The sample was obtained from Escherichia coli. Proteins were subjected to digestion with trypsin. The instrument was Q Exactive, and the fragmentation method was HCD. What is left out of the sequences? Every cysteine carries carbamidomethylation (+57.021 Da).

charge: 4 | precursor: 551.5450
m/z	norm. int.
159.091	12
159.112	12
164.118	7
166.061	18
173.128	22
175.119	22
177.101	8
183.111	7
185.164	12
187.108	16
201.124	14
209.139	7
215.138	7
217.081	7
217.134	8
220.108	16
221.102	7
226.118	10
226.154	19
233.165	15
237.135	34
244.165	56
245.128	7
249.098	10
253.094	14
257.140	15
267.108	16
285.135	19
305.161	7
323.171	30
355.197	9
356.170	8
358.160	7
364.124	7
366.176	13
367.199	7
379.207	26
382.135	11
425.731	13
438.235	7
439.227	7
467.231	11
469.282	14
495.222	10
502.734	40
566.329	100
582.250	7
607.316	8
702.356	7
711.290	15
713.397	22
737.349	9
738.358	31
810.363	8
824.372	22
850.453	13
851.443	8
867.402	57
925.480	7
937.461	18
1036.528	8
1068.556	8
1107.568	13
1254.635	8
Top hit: VSLEHDEILVAFHFPPQPK, confident, 99%
Mods: none; Chemical formula: C104H155N25O28; Precursor error: +1.6 ppm; Cleavages seen: 9 of 18; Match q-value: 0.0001; Protein: Xanthine dehydrogenase FAD-binding subunit (xdhB, Q8X6C5); Location: 158-176; Organism: Escherichia coli
Ion assignments: 159.112 is a2 | 187.108 is b2 | 226.154 is y2-H2O | 244.165 is y2 | 323.171 is internal-PPQ | 355.197 is y3-NH3 | 356.170 is internal-AFH | 358.160 is internal-DEI | 364.124 is internal-EHD-H2O | 382.135 is internal-EHD | 425.731 is y7^2 | 469.282 is y4 | 495.222 is internal-LEHD | 566.329 is y5 | 713.397 is y6 | 810.363 is b7 | 850.453 is y7 | 1036.528 is b9 | 1068.556 is y9